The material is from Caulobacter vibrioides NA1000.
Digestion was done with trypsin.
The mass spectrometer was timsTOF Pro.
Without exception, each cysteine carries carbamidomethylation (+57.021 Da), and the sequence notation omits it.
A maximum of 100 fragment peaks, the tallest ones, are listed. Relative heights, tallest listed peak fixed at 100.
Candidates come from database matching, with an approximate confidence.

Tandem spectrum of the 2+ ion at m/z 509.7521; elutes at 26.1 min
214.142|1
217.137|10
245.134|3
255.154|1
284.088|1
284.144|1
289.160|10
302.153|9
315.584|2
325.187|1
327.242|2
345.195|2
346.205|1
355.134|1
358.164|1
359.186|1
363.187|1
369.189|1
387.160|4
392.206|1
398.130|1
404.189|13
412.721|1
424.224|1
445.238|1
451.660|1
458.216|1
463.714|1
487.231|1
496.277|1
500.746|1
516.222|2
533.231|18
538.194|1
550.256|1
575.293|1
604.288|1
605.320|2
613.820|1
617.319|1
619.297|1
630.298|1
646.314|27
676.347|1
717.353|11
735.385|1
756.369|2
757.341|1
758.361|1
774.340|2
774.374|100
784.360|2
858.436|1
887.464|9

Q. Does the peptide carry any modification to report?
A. Nope.

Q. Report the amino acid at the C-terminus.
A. Residue: arginine (R).

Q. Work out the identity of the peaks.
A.
| m/z | ion |
|---|---|
| 774.374 | y8 |
| 646.314 | y6 |
| 533.231 | y5 |
| 404.189 | y4 |
| 717.353 | y7 |
| 217.137 | a2 |
| 289.160 | y3 |
| 887.464 | y9 |
| 302.153 | b3 |
| 387.160 | y4-NH3 |
| 245.134 | b2 |
| 756.369 | y8-H2O |
| 500.746 | p-H2O²⁺ |
| 757.341 | y8-NH3 |
| 358.164 | int LED |
| 284.144 | b3-H2O |

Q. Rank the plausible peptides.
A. MIGALEDGGR, probability 0.99

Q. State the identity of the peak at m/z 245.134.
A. The m/z 245.134 peak is b2, meaning the first 2 residues (MI), charge 1+.

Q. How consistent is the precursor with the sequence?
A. Using the theoretical m/z of 509.7529, one obtains an error of -1.7 ppm.